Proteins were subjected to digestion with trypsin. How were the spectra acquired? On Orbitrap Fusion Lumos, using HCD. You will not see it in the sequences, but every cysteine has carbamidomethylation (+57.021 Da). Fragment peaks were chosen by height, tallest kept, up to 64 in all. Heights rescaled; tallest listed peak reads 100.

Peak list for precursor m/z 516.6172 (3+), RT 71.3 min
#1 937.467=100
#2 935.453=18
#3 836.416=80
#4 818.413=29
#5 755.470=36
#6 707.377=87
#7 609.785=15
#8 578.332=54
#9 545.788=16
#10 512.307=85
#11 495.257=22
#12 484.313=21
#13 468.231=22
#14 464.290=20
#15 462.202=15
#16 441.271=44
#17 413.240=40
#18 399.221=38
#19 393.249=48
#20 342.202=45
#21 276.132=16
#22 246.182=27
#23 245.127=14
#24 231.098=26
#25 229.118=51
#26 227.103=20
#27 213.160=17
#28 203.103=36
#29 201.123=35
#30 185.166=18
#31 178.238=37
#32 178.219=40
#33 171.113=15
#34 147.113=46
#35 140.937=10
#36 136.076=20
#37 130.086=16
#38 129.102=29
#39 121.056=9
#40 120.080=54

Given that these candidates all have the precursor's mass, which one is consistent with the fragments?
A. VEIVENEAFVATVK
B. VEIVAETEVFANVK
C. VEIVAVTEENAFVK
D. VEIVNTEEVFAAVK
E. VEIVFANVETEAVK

Best fit: C
b and y ions that find a matching peak: 5 for A, 7 for B, 12 for C, 5 for D and 5 for E.

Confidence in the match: 99%
Labelled peaks:
- imm F, 120.080
- y1-H2O, 129.102
- y1-NH3, 130.086
- y1, 147.113
- internal-VA, 171.113
- internal-IV-CO, 185.166
- a2, 201.123
- internal-TE-CO, 203.103
- internal-IV, 213.160
- b2, 229.118
- internal-TE, 231.098
- y2, 246.182
- b3, 342.202
- y3, 393.249
- internal-EIVA, 413.240
- b4, 441.271
- internal-ENAF, 462.202
- y4, 464.290
- a5, 484.313
- b5, 512.307
- y5, 578.332
- y6, 707.377
- y7-H2O, 818.413
- y7, 836.416
- y8, 937.467